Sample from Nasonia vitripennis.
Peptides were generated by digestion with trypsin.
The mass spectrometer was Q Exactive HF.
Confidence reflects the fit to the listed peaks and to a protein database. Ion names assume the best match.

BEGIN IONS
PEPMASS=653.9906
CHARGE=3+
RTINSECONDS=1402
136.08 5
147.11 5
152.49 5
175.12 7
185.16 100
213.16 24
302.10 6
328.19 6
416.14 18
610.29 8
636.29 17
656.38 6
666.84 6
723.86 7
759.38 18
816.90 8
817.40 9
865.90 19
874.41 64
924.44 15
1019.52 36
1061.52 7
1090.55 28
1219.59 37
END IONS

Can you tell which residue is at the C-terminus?
Arginine, written R.

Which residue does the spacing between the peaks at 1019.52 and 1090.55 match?
For a gap of 71.03, the match is alanine (A), with residue mass 71.04.

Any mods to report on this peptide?
The answer is no.

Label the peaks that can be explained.
175.12 -> y(1), 1019.52 -> y(9), 1090.55 -> y(10), 1219.59 -> y(11), 666.84 -> y(12)++, 723.86 -> y(13)++, 759.38 -> y(14)++, 816.90 -> y(15)++, 874.41 -> y(16)++, 213.16 -> b(2), 328.19 -> b(3), 865.90 -> y(16)-NH3++, 610.29 -> b(6)-H2O, 185.16 -> a(2), 416.14 -> internal DDAN, 817.40 -> y(15)++ M+1

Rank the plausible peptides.
LVDDANIEAGGTEDEKKR
Probability correct: 0.99
Alternatives: -

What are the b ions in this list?
b2 and b3.

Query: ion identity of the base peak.
You are looking at a(2) at m/z 185.16, which corresponds to the first 2 residues (LV), charge 1+, minus CO.

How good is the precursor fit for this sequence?
That is an error of -2.3 ppm, since the calculated m/z is 653.9921.